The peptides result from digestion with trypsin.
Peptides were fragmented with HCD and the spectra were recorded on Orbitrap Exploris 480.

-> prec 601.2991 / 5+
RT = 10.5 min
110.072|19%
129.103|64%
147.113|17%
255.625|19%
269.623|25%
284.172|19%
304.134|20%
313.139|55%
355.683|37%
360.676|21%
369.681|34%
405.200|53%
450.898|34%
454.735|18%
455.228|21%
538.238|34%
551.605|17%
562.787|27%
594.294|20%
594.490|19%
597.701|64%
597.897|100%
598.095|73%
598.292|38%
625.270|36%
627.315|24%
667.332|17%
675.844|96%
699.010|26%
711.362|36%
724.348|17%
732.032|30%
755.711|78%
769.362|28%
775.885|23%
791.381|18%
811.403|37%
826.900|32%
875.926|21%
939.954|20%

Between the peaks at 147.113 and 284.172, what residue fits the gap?
That is a gap of 137.059, so it matches histidine (H) (residue mass 137.059).

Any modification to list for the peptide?
No modifications to list.

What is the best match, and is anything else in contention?
DREHSIAVSEKEAEAPEVQKNNQEHK [very high, 99%]

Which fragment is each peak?
147.113 = y1 +K | 284.172 = y2 +H | 769.362 = y6 | 627.315 = y10++ | 675.844 = y11++ +P | 450.898 = y11+++ | 711.362 = y12++ +A | 775.885 = y13++ +E | 811.403 = y14++ +A | 875.926 = y15++ +E | 699.010 = y18+++ +SEK | 732.032 = y19+++ +V | 755.711 = y20+++ +A | 538.238 = b4 | 269.623 = b4++ | 625.270 = b5 +S | 313.139 = b5++ | 369.681 = b6++ +I | 405.200 = b7++ +A | 454.735 = b8++ +V | 791.381 = b14++ | 826.900 = b15++ +A | 551.605 = b15+++ | 939.954 = b17++ +PE | 129.103 = y1-H2O | 667.332 = y11-NH3++ | 304.134 = b5-H2O++ | 360.676 = b6-H2O++ | 597.701 = precursor-H2O^5 | 597.897 = precursor-NH3^5 | 110.072 = immonium H | 598.095 = precursor-NH3^5 iso1 | 598.292 = precursor-NH3^5 iso2

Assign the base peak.
It is precursor-NH3^5 at m/z 597.897: the whole peptide after loss of ammonia.

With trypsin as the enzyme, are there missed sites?
3: after R2, K11 and K20.